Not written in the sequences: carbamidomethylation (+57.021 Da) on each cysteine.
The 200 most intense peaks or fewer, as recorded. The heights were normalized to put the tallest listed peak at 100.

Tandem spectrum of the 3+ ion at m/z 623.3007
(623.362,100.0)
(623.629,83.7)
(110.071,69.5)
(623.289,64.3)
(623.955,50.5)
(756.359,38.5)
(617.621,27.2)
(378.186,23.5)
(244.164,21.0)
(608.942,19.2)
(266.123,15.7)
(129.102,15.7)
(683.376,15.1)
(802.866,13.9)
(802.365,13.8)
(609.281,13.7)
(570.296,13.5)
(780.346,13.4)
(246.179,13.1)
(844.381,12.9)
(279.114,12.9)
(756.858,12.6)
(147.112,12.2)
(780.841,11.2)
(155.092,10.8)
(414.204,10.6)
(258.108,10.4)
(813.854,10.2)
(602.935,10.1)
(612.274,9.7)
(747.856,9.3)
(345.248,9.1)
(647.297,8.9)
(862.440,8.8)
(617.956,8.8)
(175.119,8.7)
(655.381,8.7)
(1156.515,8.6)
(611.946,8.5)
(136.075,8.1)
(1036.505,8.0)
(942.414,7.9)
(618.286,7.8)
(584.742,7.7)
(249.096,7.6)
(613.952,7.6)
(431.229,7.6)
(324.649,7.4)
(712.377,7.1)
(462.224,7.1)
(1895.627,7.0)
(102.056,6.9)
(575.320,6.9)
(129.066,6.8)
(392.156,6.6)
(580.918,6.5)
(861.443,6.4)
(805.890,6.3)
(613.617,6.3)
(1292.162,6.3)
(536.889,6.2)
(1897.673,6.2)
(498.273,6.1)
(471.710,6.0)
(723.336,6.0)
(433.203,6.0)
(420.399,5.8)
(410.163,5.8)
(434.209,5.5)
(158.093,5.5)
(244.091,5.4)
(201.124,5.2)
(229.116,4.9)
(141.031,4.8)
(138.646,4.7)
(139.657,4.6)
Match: RAGEVGIQDDDHLEASR
Confidence: high
Calculated monoisotopic mass: 1866.8820 Da; Precursor error: -0.9 ppm; Intensity explained: 24%; Precursor neutral mass: 1866.880 Da; Stretches of unproven order: R1-E4, V5-G6, Q8-D9, E14-S16
Annotation: 110.07 [immonium H], 617.62 [prec-NH3+++], 683.38 [b7], 570.30 [b6], 414.20 [b4], 258.11 [int(AGE)], 647.30 [b12++], 617.96 [prec-NH3+++ isotope], 175.12 [y1], 655.38 [a7], 1156.52 [b11], 942.41 [y8], 618.29 [prec-NH3+++ 2nd isotope], 584.74 [y10-NH3++], 712.38 [y6], 462.22 [y4], 102.06 [immonium E], 575.32 [y5], 471.71 [y8++], 158.09 [y1-NH3]

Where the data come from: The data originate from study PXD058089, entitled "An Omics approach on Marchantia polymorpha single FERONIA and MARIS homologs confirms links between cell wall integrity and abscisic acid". The sample comes from Marchantia polymorpha. Sample details: run type: fraction series; material: thallus with rhizoids; pooled conditions: Tak-1, Tak-2, Mpfer-1, Mpmri-1; extract: strong cation exchange fractionation; fraction: SCX fraction 8. The proteins had been digested by trypsin. Fragmentation by HCD; spectra measured on Q Exactive Plus.